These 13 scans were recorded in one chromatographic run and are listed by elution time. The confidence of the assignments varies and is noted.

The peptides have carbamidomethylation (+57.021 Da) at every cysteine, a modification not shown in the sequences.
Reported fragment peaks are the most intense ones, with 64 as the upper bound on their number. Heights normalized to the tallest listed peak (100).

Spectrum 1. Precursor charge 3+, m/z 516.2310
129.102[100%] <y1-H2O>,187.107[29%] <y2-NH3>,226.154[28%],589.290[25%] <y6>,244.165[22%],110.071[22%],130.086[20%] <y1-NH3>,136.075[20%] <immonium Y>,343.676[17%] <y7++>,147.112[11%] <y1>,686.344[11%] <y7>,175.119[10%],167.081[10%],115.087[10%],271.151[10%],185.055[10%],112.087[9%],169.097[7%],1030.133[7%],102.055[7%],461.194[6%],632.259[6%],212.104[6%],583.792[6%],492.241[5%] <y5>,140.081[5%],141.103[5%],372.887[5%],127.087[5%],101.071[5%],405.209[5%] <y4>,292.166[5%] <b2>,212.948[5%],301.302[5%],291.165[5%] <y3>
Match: KYSDSS(ph)LPPSNSGK (doubtful); or KYSDS(ph)SLPPSNSGK (doubtful); or KYS(ph)DSSLPPSNSGK (doubtful)
Positional isomers that this scan does not fully resolve.
Protein: AT-rich interactive domain-containing protein 2 (ARID2, Q68CP9) | Residues: 1298-1311

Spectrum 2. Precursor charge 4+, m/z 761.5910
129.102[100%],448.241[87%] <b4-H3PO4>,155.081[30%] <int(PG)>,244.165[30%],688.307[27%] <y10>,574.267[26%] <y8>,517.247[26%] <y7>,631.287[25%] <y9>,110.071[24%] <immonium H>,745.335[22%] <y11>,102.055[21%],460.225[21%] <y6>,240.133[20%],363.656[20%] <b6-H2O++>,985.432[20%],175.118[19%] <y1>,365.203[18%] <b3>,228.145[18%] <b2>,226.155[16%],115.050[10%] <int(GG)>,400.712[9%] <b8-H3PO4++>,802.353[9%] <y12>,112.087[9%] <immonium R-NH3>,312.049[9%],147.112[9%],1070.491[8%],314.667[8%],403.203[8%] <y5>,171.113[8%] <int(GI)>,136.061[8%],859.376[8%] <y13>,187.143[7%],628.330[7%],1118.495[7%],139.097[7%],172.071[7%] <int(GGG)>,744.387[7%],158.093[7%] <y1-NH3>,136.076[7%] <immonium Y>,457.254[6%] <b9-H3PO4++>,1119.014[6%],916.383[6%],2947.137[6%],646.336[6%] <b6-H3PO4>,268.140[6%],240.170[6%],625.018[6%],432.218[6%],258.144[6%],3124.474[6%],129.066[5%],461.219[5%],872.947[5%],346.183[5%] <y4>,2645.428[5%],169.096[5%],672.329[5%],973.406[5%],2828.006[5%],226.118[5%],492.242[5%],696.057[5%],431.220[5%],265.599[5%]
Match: RAHT(ph)PTPGIYM(ox)GRPTHSGGGGGGGGGGGGGGGGR (leaning); or RAHTPT(ph)PGIYM(ox)GRPTHSGGGGGGGGGGGGGGGGR (doubtful)
Positional isomers that this scan does not fully resolve.
Protein: Transformer-2 protein homolog alpha (TRA2A, Q13595) | Residues: 199-232

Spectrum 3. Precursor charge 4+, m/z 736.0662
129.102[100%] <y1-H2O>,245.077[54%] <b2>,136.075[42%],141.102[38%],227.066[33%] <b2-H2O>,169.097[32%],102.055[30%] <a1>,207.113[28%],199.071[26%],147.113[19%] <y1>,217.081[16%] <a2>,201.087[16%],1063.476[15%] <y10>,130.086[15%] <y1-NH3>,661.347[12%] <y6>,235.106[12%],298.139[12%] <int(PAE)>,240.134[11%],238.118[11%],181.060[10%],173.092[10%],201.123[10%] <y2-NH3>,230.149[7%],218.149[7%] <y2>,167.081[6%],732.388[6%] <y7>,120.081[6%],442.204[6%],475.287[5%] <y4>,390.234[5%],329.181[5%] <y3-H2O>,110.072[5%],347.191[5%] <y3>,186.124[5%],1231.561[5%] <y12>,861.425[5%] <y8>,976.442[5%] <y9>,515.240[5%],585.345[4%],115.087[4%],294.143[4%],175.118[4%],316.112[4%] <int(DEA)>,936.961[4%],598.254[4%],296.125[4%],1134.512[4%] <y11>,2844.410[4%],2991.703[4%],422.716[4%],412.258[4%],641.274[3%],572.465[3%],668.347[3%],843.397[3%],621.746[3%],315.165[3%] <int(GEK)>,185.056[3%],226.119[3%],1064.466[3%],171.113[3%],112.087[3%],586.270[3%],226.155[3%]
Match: EDLPAENGETKTEES(ph)PASDEAGEKEAK (leaning); or EDLPAENGET(ph)KTEESPASDEAGEKEAK (doubtful); or EDLPAENGETKT(ph)EESPASDEAGEKEAK (doubtful)
Positional isomers that this scan does not fully resolve.
Protein: Non-histone chromosomal protein HMG-14 (HMGN1, P05114) | Residues: 72-98

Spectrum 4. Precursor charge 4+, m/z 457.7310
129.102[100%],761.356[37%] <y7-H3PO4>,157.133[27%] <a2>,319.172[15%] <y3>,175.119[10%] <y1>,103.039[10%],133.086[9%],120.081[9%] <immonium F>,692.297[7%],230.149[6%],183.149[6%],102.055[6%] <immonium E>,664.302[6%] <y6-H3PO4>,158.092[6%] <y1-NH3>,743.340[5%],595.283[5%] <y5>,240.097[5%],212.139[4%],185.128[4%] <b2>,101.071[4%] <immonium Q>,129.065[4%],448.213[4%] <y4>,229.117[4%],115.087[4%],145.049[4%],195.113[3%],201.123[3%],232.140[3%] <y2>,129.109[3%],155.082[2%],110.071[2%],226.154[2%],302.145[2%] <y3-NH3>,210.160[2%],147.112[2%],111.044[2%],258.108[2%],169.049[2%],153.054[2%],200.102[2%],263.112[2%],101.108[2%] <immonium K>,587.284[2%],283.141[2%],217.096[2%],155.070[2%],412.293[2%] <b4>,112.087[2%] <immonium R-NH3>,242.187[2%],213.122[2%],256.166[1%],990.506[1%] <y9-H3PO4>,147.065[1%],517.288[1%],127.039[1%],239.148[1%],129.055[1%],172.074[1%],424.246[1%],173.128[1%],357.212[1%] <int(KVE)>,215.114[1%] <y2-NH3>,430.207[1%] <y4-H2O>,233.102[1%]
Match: AIKVEQATKPS(ph)FESGR (confident)
Mods: phosphorylation on S11 | Intensity explained: 40% | Protein: RNA-binding motif protein, X chromosome (RBMX, P38159) | Residues: 78-93

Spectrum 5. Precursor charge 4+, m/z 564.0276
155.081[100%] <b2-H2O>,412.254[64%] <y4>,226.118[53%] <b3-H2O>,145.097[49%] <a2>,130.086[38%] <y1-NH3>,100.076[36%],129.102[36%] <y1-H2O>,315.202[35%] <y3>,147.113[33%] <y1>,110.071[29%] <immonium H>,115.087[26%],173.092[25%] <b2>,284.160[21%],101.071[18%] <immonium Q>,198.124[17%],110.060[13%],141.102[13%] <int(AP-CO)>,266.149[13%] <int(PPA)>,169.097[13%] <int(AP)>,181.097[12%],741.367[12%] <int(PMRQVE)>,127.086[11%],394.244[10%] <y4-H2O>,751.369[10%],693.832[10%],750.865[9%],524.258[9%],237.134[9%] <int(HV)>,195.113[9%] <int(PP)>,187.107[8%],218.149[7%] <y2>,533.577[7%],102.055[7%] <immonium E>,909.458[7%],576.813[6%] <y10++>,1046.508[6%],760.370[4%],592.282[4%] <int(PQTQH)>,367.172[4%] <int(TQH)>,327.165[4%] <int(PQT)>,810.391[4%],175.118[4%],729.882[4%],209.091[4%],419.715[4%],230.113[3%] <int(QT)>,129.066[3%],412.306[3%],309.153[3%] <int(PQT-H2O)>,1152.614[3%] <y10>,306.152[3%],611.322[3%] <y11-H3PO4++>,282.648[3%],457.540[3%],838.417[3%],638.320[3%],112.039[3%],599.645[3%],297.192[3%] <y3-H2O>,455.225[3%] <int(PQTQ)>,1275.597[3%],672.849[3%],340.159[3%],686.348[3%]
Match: ATAPQTQHVS(ph)PMRQVEPPAK (fairly confident)
Mods: phosphorylation on S10 | Intensity explained: 70% | Protein: Elongation factor 1-delta (EEF1D, P29692) | Residues: 124-143

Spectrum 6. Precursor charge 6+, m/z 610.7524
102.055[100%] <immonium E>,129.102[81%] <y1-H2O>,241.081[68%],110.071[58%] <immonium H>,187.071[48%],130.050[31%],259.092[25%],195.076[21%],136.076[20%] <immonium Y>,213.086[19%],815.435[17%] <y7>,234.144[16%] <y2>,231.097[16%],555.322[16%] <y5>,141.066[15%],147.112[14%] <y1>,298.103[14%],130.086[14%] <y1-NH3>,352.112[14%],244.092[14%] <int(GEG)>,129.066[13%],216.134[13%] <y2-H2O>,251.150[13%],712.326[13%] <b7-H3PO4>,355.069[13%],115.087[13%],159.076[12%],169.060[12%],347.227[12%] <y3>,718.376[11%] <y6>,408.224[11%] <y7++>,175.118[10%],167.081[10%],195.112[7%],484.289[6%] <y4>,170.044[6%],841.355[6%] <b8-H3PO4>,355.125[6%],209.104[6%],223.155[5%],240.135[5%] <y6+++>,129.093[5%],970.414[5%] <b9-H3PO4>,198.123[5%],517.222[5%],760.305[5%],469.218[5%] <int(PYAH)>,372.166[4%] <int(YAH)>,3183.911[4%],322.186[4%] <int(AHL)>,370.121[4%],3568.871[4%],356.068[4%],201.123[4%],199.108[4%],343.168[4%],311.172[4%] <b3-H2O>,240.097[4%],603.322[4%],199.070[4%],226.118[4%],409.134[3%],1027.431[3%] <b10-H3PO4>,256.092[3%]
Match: KAEQGS(ph)EEEGEGEEEEEEGGESKADDPYAHLSK (fairly confident)
Mods: phosphorylation on S6 | Intensity explained: 49% | Protein: ATP-binding cassette sub-family F member 1 (ABCF1, Q8NE71) | Residues: 223-255

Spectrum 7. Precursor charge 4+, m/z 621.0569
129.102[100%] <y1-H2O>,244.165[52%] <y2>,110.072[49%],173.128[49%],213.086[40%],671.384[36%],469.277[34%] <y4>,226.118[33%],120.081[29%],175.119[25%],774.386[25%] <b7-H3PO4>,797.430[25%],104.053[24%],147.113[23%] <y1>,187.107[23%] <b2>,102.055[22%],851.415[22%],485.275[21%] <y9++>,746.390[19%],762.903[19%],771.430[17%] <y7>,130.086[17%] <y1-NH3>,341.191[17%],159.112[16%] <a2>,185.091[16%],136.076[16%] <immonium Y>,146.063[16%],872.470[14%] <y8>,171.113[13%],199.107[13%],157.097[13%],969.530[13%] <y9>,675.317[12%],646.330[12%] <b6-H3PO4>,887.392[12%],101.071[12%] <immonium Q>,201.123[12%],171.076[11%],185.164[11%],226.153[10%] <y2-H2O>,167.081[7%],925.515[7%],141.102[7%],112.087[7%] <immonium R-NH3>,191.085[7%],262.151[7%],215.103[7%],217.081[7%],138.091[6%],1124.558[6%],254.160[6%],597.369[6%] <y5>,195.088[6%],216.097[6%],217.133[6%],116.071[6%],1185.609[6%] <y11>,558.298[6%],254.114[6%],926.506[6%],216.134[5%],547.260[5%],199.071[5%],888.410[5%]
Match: VSYRAS(ph)QPDLVDTPTSSKPQPK (fairly confident); or VS(ph)YRASQPDLVDTPTSSKPQPK (doubtful)
Positional isomers that this scan does not fully resolve.
Mods: phosphorylation on S6 | Intensity explained: 39% | Protein: Proliferation marker protein Ki-67 (MKI67, P46013) | Residues: 1735-1756

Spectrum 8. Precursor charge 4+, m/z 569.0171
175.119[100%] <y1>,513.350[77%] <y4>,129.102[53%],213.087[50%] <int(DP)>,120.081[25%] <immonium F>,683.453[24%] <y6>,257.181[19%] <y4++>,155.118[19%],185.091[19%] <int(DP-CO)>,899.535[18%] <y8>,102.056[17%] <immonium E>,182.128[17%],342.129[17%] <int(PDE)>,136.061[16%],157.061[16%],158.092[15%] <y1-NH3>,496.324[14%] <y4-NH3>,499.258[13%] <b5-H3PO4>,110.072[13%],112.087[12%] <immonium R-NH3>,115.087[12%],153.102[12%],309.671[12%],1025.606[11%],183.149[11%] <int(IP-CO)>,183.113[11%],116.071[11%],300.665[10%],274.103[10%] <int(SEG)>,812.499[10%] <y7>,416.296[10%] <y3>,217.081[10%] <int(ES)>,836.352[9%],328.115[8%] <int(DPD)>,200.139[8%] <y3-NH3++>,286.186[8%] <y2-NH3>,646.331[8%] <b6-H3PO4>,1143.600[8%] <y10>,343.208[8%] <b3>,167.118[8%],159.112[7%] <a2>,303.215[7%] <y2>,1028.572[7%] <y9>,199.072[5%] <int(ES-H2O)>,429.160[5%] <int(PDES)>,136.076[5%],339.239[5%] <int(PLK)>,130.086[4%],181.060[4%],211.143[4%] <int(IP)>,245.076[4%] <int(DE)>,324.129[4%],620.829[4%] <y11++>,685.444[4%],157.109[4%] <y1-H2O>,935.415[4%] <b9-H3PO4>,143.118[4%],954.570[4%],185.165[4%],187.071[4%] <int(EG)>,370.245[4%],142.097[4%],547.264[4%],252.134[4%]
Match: VSRSS(ph)FSSDPDESEGIPLKR (tentative); or VSRS(ph)SFSSDPDESEGIPLKR (doubtful); or VSRSSFSS(ph)DPDESEGIPLKR (doubtful); or VSRSSFS(ph)SDPDESEGIPLKR (doubtful)
Positional isomers that this scan does not fully resolve.
Protein: Isoform Short of Proliferation marker protein Ki-67 (MKI67, P46013-2) | Residues: 124-143

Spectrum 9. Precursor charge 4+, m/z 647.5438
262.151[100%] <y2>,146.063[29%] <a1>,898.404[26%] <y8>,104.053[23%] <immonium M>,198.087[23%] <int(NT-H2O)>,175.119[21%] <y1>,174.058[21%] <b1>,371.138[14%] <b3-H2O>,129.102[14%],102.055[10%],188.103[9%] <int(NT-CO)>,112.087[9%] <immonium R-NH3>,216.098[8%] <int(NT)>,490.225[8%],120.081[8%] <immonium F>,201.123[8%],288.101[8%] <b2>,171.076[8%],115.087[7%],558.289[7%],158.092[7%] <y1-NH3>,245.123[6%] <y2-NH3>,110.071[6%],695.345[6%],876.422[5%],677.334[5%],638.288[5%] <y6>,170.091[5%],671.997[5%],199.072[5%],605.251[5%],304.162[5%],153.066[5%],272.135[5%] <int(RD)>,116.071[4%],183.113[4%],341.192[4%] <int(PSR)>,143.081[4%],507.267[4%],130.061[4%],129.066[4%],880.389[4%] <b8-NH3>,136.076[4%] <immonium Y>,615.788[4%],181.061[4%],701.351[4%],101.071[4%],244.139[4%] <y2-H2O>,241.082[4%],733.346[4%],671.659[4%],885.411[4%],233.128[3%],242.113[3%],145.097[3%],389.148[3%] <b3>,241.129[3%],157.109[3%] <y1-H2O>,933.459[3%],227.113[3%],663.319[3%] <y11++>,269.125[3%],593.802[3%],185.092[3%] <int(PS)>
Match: (ac)-MNTAPSRPS(ph)PTRRDPYGFGDSR (tentative); or (ac)-MNTAPS(ph)RPSPTRRDPYGFGDSR (doubtful); or (ac)-MNTAPSRPSPT(ph)RRDPYGFGDSR (doubtful)
Positional isomers that this scan does not fully resolve.
Protein: Nuclear receptor coactivator 5 (NCOA5, Q9HCD5) | Residues: 1-22

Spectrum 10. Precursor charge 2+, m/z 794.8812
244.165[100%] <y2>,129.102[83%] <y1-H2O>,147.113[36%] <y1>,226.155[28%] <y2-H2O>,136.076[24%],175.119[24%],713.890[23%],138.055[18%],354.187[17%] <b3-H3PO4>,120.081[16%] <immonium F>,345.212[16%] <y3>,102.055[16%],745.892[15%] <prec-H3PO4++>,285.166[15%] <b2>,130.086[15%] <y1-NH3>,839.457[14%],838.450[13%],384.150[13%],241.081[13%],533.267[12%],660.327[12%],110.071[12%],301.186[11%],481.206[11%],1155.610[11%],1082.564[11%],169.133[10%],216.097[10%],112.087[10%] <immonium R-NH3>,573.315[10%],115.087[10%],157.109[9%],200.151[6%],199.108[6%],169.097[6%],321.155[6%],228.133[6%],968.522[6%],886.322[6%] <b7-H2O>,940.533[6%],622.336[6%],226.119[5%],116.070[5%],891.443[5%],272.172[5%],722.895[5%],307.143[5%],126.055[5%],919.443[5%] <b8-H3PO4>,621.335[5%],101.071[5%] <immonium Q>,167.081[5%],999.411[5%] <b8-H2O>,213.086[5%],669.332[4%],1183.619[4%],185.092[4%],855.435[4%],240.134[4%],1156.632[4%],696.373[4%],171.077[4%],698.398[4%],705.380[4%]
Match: RQS(ph)M(ox)AFSILNTPK (fairly confident)
Mods: phosphorylation on S3 and oxidation on M4 | Intensity explained: 47% | Protein: Nuclear mitotic apparatus protein 1 (NUMA1, Q14980) | Residues: 2045-2057

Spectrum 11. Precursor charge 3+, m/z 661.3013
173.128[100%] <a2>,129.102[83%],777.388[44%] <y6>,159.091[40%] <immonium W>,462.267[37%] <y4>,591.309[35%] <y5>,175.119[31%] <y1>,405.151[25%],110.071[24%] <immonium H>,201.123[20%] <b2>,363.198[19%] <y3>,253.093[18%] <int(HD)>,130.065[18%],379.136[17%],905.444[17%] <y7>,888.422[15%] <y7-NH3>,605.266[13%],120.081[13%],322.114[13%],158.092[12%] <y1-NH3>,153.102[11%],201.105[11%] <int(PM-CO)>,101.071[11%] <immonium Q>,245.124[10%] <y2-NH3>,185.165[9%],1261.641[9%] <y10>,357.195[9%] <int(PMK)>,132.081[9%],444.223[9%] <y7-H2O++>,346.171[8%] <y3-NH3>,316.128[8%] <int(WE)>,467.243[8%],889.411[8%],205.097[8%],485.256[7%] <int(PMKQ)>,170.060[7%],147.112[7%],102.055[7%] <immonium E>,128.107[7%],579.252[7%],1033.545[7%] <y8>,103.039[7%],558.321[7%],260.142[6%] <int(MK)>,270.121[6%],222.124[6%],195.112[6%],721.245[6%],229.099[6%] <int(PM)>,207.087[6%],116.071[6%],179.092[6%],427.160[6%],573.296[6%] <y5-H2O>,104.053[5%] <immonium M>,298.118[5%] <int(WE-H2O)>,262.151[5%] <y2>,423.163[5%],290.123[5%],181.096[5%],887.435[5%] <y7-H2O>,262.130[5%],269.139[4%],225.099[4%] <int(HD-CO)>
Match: SLTS(ph)HDPMKQWEVTSR (tentative); or SLT(ph)SHDPMKQWEVTSR (doubtful)
Positional isomers that this scan does not fully resolve.
Protein: Phosphatidylinositol 3,4,5-trisphosphate 5-phosphatase 1 (INPP5D, Q92835) | Residues: 883-898

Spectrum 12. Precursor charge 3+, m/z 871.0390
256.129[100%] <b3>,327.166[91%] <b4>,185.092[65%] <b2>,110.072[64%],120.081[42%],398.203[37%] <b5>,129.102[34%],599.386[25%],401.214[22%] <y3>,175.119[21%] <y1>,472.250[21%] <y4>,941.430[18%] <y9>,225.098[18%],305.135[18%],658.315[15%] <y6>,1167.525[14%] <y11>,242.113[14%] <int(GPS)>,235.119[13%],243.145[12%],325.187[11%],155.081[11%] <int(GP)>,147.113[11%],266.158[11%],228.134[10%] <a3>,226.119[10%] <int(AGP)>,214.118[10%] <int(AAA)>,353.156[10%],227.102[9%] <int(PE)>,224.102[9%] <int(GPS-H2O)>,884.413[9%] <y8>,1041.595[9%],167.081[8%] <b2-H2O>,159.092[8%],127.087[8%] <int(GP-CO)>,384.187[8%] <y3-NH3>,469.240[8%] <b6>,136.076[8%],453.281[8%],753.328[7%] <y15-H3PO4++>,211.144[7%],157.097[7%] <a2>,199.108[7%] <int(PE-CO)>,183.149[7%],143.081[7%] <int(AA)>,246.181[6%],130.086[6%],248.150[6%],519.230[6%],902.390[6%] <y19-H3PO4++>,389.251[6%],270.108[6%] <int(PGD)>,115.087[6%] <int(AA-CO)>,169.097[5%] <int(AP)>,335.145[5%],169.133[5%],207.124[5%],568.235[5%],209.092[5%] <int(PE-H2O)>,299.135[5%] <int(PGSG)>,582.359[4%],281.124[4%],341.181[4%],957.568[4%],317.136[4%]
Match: (ac)-AAAAAAGPSPGSGPGDS(ph)PEGPEGEAPER (fairly confident)
Mods: acetylation on the N-terminus and phosphorylation on S17 | Intensity explained: 60% | Protein: Vacuolar protein sorting-associated protein 51 homolog (VPS51, Q9UID3) | Residues: 2-29

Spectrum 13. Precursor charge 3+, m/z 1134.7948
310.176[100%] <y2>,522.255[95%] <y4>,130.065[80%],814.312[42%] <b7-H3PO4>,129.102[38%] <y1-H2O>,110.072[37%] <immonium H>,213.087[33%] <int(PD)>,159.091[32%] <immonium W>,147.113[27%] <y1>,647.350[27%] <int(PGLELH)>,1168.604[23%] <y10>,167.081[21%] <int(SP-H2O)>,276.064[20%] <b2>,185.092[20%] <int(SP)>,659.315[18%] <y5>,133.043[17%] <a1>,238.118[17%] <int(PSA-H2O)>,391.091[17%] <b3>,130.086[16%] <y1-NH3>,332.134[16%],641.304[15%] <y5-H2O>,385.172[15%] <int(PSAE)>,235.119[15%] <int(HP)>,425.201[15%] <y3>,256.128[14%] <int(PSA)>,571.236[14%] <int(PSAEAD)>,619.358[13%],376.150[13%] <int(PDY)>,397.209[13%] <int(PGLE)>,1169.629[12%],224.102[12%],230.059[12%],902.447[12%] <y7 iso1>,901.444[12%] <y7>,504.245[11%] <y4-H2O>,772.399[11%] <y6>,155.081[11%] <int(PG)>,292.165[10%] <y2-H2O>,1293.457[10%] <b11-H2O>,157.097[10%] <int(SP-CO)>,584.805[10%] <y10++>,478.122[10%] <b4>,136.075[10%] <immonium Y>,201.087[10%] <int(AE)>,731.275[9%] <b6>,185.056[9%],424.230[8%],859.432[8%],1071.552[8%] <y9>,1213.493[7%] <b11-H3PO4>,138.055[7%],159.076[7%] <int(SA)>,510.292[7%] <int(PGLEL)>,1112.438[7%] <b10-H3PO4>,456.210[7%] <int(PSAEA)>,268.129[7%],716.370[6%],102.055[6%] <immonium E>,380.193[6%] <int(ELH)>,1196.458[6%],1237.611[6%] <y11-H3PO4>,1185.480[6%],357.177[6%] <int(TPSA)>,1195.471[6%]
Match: CDDSPRT(ph)PSNTPSAEADWS(ph)PGLELHPDYK (leaning); or CDDSPRT(ph)PSNTPS(ph)AEADWSPGLELHPDYK (doubtful); or CDDSPRT(ph)PSNT(ph)PSAEADWSPGLELHPDYK (doubtful)
Positional isomers that this scan does not fully resolve.
Protein: Deoxynucleoside triphosphate triphosphohydrolase SAMHD1 (SAMHD1, Q9Y3Z3) | Residues: 15-43

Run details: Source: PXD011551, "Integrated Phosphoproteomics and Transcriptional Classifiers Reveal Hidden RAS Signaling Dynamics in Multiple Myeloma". Sample species: Homo sapiens. The sample: health: multiple myeloma; strain: MM.1S; extract: phosphopeptide enrichment (Fe3+-IMAC). The enzyme used for digestion was trypsin. The measurements used Q Exactive Plus as the mass spectrometer and HCD for fragmentation.